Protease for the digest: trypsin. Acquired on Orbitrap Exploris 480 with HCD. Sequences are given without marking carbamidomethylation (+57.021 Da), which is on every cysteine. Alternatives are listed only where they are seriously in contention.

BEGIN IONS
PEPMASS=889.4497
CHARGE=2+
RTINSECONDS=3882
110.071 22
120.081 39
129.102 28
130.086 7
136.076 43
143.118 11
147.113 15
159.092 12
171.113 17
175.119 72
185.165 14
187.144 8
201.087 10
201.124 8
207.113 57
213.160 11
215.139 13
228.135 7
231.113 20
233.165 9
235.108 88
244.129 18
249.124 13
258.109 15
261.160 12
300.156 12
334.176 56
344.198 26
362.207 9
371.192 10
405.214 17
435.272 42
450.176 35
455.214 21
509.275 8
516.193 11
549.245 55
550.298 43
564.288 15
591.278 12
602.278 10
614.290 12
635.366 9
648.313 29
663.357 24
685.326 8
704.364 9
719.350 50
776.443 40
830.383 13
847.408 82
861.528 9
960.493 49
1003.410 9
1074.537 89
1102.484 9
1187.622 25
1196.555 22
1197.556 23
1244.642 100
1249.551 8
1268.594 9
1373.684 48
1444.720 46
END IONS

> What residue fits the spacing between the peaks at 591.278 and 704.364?
The peaks are 113.086 apart, matching leucine or isoleucine (L/I) with residue mass 113.084.

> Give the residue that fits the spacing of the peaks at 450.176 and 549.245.
The residue matching the gap of 99.069 is valine (V), residue mass 99.068.

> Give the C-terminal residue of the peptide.
R (arginine).

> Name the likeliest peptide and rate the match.
AYVAEGLNIQAVVCDR (prob. 0.99)

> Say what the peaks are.
136.076 -> Imm-Y | 143.118 -> int VA-CO | 171.113 -> int VA | 175.119 -> y1 | 201.087 -> int AE | 207.113 -> a2 | 228.135 -> int LN | 235.108 -> b2 | 258.109 -> int AEG | 300.156 -> int VAE | 334.176 -> b3 | 371.192 -> int AEGL | 405.214 -> b4 | 450.176 -> y3 | 549.245 -> y4 | 591.278 -> b6 | 648.313 -> y5 | 704.364 -> b7 | 719.350 -> y6 | 830.383 -> y7-NH3 | 847.408 -> y7 | 960.493 -> y8 | 1074.537 -> y9 | 1187.622 -> y10 | 1244.642 -> y11 | 1373.684 -> y12 | 1444.720 -> y13

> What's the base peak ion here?
m/z 1244.642, ion y11, the last 11 residues (GLNIQAVVCDR), charge 1+.

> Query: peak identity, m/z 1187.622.
The ion observed at m/z 1187.622 is y10. It represents the last 10 residues (LNIQAVVCDR), charge 1+.

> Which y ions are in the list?
y1, y3, y4, y5, y6, y7, y8, y9, y10, y11, y12 and y13.